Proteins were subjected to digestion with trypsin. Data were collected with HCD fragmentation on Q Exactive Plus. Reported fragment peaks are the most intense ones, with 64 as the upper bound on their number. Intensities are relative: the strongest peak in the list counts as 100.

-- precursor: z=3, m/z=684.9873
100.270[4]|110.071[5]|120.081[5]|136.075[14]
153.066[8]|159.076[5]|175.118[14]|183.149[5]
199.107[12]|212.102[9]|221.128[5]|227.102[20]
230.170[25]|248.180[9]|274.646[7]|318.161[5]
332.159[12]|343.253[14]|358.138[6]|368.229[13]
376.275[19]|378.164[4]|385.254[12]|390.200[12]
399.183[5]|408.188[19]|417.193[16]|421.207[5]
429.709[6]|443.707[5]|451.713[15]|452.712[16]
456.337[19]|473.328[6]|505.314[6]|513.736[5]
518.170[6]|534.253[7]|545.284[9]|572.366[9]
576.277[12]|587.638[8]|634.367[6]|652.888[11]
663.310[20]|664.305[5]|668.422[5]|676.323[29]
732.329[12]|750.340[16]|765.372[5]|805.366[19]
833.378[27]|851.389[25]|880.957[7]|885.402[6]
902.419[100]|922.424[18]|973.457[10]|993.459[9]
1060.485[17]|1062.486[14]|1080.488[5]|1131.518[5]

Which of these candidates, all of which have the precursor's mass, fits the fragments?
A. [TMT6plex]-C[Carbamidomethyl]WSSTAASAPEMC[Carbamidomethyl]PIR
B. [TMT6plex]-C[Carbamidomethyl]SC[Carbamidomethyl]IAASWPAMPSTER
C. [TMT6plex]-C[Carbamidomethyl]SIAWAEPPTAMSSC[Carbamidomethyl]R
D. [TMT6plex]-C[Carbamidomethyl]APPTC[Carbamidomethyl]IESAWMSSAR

Chosen: A ([TMT6plex]-C[Carbamidomethyl]WSSTAASAPEMC[Carbamidomethyl]PIR). Matching b and y ions: 18 for A, 3 for B, 3 for C and 2 for D.

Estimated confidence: confident
Labelled peaks: 159.08: int(AS), 175.12: y1+, 199.11: int(PE-CO), 227.10: int(PE), 230.17: tag ion, 358.14: int(PEM), 368.23: y3-NH3+, 385.25: y3+, 390.20: b1+, 451.71: y7++, 518.17: int(PEMC[Carbamidomethyl]), 545.28: y4+, 576.28: b2+, 663.31: b3+, 676.32: y5+, 732.33: b4-H2O+, 750.34: b4+, 805.37: y6+, 833.38: b5-H2O+, 851.39: b5+, 902.42: y7+, 922.42: b6+, 973.46: y8+, 993.46: b7+, 1060.49: y9+, 1062.49: b8-H2O+, 1080.49: b8+, 1131.52: y10+